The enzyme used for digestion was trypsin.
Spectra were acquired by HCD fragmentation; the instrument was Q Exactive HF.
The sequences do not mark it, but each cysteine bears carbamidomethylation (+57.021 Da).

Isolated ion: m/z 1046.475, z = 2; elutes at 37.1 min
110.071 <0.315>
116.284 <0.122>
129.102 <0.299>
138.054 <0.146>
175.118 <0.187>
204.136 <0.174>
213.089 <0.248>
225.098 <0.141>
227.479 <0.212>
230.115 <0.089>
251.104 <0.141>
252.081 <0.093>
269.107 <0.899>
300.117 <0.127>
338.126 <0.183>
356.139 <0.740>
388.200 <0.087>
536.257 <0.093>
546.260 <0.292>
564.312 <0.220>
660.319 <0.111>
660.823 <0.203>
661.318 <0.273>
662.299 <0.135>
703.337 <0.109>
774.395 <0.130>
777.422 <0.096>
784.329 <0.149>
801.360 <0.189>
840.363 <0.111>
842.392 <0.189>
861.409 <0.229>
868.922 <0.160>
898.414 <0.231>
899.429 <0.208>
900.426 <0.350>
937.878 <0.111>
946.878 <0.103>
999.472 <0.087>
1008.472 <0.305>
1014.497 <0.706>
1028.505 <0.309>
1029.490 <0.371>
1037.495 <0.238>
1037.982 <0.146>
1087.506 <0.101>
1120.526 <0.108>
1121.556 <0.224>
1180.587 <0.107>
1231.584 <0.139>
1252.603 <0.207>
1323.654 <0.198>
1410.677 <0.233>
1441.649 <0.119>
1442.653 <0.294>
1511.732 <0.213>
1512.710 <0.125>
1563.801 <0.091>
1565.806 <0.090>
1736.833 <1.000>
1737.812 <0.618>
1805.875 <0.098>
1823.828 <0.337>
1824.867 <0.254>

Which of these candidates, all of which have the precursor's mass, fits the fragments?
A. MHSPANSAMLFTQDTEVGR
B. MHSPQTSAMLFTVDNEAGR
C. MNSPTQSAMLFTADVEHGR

Candidate B: MHSPQTSAMLFTVDNEAGR. b and y ions matched in the spectrum: 6 for A, 16 for B and 1 for C.

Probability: 99%
Ions assigned:
175.118	y(1)
546.260	y(5)
861.409	y(8)
1008.472	y(9)
1121.556	y(10)
1252.603	y(11)
1323.654	y(12)
1410.677	y(13)
1511.732	y(14)
1736.833	y(16)
868.922	y(16)++
1823.828	y(17)
269.107	b(2)
356.139	b(3)
840.363	b(8)
1231.584	b(11)
1805.875	y(17)-H2O
338.126	b(3)-H2O
1037.495	p-H2O++
1037.982	p-NH3++
225.098	int HS
230.115	int QT
110.071	immonium H